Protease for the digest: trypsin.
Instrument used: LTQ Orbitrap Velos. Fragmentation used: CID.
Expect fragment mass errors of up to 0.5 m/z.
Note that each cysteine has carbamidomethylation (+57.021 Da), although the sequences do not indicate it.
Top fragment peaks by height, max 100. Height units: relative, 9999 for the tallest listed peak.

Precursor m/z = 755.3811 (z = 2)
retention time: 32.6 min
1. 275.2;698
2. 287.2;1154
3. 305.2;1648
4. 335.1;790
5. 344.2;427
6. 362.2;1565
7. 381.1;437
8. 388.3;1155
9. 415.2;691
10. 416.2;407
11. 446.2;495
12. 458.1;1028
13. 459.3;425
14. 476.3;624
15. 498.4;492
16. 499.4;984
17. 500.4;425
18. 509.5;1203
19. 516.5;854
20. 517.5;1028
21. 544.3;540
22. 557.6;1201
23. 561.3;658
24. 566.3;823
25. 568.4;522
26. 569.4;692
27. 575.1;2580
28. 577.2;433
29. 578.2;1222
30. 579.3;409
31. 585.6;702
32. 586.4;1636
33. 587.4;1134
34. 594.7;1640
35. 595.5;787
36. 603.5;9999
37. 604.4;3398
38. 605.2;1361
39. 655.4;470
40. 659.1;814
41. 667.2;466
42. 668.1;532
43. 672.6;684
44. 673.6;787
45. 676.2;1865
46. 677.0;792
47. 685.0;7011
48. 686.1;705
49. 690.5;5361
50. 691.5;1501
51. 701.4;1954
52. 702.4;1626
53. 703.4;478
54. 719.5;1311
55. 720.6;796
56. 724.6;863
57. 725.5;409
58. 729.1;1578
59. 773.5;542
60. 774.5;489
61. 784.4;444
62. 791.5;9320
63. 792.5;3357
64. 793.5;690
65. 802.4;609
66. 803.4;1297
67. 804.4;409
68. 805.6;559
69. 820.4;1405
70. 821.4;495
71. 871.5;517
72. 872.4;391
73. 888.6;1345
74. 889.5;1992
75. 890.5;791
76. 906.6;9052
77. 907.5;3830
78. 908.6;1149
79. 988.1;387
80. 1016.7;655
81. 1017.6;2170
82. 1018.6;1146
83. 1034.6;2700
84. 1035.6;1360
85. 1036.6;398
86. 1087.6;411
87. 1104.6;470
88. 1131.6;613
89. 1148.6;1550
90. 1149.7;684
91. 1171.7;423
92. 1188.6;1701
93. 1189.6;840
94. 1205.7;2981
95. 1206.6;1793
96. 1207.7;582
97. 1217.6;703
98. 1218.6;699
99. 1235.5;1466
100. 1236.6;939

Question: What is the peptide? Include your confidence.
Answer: [Formyl]-IYGNQDTSSQLKK [85%]

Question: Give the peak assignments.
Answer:
275.2	y2
287.2	b2-H2O
305.2	b2
344.2	b3-H2O
362.2	b3
388.3	y3
476.3	b4
498.4	y4-H2O
499.4	y4-NH3
500.4	y4-NH3+i
516.5	y4
575.1	y10^2
586.4	y5-NH3 or b5-H2O
603.5	y5 or y11^2
685.0	y12^2
690.5	y6
691.5	y6+i
701.4	b6-H2O
773.5	y7-H2O
791.5	y7
792.5	y7+i
802.4	b7-H2O
803.4	b7-NH3
804.4	b7-NH3+i
820.4	b7
821.4	b7+i
888.6	y8-H2O
889.5	y8-NH3 or b8-H2O
906.6	y8
907.5	y8+i
1017.6	y9-NH3
1018.6	y9-NH3+i
1034.6	y9
1035.6	y9+i
1104.6	b10-H2O
1131.6	y10-NH3
1148.6	y10
1149.7	y10+i
1188.6	y11-NH3
1189.6	y11-NH3+i
1205.7	y11
1206.6	y11+i
1217.6	b11-H2O
1235.5	b11
1236.6	b11+i

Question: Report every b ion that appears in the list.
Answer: b2, b3, b4, b7 and b11.

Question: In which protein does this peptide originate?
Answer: Inter-alpha-trypsin inhibitor heavy chain H2 (ITIH2, P19823), residues 476 to 488.